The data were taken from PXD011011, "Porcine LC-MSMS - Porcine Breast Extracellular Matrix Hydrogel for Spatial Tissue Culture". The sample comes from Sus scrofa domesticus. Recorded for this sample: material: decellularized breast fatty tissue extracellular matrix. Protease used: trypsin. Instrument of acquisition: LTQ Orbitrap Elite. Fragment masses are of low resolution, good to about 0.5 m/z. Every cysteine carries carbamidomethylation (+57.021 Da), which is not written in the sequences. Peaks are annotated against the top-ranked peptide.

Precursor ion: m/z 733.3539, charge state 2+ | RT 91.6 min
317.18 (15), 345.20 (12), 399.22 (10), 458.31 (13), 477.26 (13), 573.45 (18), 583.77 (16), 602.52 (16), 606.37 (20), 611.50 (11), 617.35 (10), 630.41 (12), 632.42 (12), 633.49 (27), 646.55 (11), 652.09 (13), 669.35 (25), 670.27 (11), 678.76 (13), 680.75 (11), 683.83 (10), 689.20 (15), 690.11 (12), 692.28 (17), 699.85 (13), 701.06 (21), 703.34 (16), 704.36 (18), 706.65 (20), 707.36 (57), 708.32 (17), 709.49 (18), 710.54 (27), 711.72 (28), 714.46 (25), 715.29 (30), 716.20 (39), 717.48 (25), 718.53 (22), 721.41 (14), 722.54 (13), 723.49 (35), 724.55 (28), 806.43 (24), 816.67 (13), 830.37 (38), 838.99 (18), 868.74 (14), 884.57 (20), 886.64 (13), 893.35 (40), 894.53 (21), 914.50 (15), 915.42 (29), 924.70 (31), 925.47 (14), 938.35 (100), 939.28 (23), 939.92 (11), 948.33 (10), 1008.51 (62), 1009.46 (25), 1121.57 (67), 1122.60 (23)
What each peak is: y4 477.26; y5 +E 606.37; y6 +T 707.36; y7 +V 806.43; y8 +S 893.35; y9 +D 1008.51; y10 +L 1121.57; y12^2 +GI 646.55; b4 345.20; b5 +L 458.31; b6 +D 573.45; a4 317.18; y6 iso1 708.32; y8 iso1 894.53; y9 iso1 1009.46; y10 iso1 1122.60
Match: SSGILDSVTEQDSK (almost certain)
Modifications: none
Molecular formula: C59H100N16O27
Calculated mass: 1464.6944 Da
Precursor error: -0.8 ppm
Cleavages seen: 8 of 13
Measured neutral mass: 1464.693 Da